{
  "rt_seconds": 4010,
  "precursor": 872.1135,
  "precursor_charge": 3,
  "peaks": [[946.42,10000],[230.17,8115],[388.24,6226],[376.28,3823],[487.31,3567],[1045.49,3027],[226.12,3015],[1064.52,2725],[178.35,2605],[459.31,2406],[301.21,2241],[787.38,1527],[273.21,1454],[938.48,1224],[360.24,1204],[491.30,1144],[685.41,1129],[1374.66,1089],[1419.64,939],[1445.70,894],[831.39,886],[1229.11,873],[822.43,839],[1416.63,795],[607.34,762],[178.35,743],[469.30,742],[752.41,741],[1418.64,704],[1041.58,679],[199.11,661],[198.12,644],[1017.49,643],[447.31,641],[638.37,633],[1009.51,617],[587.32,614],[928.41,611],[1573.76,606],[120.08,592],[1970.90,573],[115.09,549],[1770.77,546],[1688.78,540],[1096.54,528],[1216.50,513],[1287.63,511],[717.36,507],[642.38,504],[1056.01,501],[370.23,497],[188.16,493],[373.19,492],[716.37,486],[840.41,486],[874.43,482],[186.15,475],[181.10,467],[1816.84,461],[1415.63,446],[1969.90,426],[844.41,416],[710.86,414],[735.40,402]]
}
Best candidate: not identified

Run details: Species listed for the study: Homo sapiens and Mus musculus. Sample conditions: material: patient-derived xenograft tumor; clinical group: ER-positive breast cancer; fraction: 05. The digest was prepared with trypsin. The instrument in this experiment was LTQ Orbitrap; ions were fragmented by HCD.